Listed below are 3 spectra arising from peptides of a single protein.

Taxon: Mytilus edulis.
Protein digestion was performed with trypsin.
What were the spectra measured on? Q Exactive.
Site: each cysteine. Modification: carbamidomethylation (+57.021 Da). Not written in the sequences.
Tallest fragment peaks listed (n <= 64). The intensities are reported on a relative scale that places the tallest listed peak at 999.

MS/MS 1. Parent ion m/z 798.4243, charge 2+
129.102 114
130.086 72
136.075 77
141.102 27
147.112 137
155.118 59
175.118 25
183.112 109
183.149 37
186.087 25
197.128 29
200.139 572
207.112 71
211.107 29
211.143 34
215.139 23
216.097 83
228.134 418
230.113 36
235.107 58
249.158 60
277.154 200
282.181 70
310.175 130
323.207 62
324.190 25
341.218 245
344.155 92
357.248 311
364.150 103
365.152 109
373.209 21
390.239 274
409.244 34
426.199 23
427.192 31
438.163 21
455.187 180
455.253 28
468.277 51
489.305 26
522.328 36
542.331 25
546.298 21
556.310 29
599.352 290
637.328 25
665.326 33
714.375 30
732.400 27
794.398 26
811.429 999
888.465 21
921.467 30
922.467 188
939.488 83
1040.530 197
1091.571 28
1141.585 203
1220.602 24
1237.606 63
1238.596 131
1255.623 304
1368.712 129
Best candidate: NLLNTTQPDGGQPIK
Estimated confidence: confident, 99%
Alternatives: none
Ions assigned: y(1)-H2O at 129.102; y(1)-NH3 at 130.086; y(1) at 147.112; int. PI-CO at 183.149; int. GQ at 186.087; a(2) at 200.139; b(2)-NH3 at 211.107; int. PI at 211.143; int. NT at 216.097; b(2) at 228.134; int. TQ at 230.113; b(3)-H2O at 323.207; b(3)-NH3 at 324.190; b(3) at 341.218; y(3) at 357.248; int. PDGGQ at 455.187; b(4) at 455.253; y(4)-NH3 at 468.277; y(5) at 542.331; b(5) at 556.310; y(6) at 599.352; y(7) at 714.375; y(14)-H2O++ at 732.400; y(8)-NH3 at 794.398; y(8) at 811.429; y(9)-H2O at 921.467; y(9)-NH3 at 922.467; y(9) at 939.488; y(10) at 1040.530; y(11) at 1141.585; y(12)-H2O at 1237.606; y(12)-NH3 at 1238.596; y(12) at 1255.623; y(13) at 1368.712

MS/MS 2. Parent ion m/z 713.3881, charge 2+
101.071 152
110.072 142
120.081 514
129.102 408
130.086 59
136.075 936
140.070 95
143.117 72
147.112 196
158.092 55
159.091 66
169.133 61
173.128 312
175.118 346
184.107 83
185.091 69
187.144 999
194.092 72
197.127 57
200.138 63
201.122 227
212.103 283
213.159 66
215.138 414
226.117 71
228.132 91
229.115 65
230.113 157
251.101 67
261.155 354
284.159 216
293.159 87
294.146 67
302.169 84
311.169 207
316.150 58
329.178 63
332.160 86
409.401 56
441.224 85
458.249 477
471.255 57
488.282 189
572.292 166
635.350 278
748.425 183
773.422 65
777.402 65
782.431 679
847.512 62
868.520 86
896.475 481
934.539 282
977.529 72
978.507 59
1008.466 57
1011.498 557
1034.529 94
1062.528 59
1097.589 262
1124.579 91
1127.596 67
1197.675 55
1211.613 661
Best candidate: QTVYSVLFNLNK
Estimated confidence: confident, 99%
Alternatives: none
Ions assigned: a(1) at 101.071; Imm-F at 120.081; y(1)-H2O at 129.102; y(1)-NH3 at 130.086; Imm-Y at 136.075; y(1) at 147.112; b(2)-H2O at 212.103; b(2) at 230.113; y(2) at 261.155; b(3)-H2O at 311.169; b(3) at 329.178; y(4)-NH3 at 471.255; y(4) at 488.282; y(5) at 635.350; y(6) at 748.425; b(7)-H2O at 773.422; y(7) at 847.512; y(8) at 934.539; b(9)-H2O at 1034.529; y(9) at 1097.589

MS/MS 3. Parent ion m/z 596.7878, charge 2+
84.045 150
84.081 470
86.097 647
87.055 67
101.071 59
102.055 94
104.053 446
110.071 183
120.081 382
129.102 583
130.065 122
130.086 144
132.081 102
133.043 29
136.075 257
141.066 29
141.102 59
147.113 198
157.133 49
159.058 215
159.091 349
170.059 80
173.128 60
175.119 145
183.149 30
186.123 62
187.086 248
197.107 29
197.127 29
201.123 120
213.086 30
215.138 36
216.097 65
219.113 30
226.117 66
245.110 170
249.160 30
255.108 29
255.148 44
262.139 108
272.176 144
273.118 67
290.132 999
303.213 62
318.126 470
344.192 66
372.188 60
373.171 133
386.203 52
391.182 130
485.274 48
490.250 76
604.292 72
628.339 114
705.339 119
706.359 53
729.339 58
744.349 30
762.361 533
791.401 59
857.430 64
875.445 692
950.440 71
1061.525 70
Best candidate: MWLGTNVEDK
Estimated confidence: confident, 99%
Alternatives: none
Ions assigned: Imm-E-H2O at 84.045; Imm-K-NH3 at 84.081; Imm-L/I at 86.097; Imm-N at 87.055; Imm-E at 102.055; Imm-M at 104.053; y(1)-H2O at 129.102; y(1)-NH3 at 130.086; y(1) at 147.113; Imm-W at 159.091; int. TN at 216.097; y(2)-NH3 at 245.110; int. GTN-H2O at 255.108; y(2) at 262.139; int. GTN at 273.118; a(2) at 290.132; b(2) at 318.126; int. GTNV at 372.188; y(3)-H2O at 373.171; int. LGTN at 386.203; y(3) at 391.182; y(4) at 490.250; y(5) at 604.292; y(6) at 705.339; y(7)-H2O at 744.349; y(7) at 762.361; y(8)-H2O at 857.430; y(8) at 875.445; y(9) at 1061.525

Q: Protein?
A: Constitutive coactivator of PPAR-gamma-like protein 1,Constitutive coactivator of PPAR-gamma-like protein 2 (MEDL_65602, A0A8S3VKE3).

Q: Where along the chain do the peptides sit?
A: NLLNTTQPDGGQPIK (255-269), QTVYSVLFNLNK (514-525), MWLGTNVEDK (580-589).

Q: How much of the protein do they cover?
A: covered=37; length=1119 residues; coverage=3%